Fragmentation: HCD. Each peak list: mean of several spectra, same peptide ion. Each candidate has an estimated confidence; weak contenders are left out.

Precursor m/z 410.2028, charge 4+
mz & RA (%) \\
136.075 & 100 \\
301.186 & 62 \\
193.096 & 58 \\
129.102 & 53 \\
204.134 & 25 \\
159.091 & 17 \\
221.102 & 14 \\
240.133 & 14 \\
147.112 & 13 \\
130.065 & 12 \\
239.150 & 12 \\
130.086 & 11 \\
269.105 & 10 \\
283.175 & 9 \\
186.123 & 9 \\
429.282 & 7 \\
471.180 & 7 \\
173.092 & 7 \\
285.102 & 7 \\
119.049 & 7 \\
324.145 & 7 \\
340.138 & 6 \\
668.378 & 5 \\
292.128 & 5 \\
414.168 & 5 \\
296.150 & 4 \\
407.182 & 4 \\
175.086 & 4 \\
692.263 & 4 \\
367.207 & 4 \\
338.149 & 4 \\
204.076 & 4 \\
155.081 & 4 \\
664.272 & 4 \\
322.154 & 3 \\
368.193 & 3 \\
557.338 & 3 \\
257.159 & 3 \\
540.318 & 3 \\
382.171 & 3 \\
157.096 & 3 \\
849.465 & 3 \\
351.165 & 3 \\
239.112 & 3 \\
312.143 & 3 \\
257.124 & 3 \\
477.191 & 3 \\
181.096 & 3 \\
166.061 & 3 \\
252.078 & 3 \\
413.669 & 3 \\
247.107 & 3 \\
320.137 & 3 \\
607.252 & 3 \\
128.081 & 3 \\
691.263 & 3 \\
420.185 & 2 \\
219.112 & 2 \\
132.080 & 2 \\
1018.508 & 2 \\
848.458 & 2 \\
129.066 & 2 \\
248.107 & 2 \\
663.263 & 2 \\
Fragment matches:
147.11  y1
204.13  y2
301.19  y3
429.28  y4
557.34  y5
848.46  y7
157.10  b2
130.09  y1-17
186.12  y2-18
283.18  y3-18
540.32  y5-17
129.10  a2
155.08  internal PG
257.12  internal QQ
257.16  internal QK
285.10  internal M(ox)H
292.13  internal YQ
296.15  internal HW-28
324.15  internal HW
420.19  internal YQQ
471.18  internal M(ox)HW
136.08  Y immonium
159.09  W immonium
Ranked matches: {"VGYM(ox)HWYQQKPGK": 0.70, "VGYMHW(ox)YQQKPGK": 0.20, "VGYMH(ox)WYQQKPGK": 0.10}